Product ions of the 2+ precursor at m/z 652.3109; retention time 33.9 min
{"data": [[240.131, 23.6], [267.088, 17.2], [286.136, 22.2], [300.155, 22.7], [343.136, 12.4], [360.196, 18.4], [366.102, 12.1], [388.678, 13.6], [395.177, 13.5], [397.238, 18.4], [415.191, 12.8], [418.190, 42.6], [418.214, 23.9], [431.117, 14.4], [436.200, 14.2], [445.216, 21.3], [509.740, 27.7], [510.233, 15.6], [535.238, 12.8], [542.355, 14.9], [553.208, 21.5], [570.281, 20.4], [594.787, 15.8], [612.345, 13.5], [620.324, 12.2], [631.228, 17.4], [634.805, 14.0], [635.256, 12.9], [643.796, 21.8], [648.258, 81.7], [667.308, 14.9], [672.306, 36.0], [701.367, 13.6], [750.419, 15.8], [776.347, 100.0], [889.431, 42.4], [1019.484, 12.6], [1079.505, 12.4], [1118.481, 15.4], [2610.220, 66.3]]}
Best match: DVAELKDDNER
Conf.: 99%
Calculated monoisotopic mass: 1302.6052 Da; Precursor error: +1.6 ppm; Source protein: Chromatin structure-remodeling complex subunit snf21 (snf21, Q9UTN6); Position in protein: 177-187; Neutral mass: 1302.607 Da; Order not shown by the fragments: V2-A3, D7-R11
Annotated peaks:
- b3, 286.136
- int(VAE), 300.155
- y6++, 388.678
- b4, 415.191
- y7++, 445.216
- y8++, 509.740
- y10++, 594.787
- y5-NH3, 631.228
- prec-NH3++, 643.796
- y5, 648.258
- y6, 776.347
- y7, 889.431

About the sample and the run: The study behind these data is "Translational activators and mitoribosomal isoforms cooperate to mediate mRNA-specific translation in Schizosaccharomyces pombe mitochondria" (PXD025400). Sample origin: Schizosaccharomyces pombe 927. Recorded for this sample: material: mitochondria; extract: anti-cMyc immunoprecipitate. Proteins were proteolysed with trypsin. The mass spectrometer was timsTOF Pro.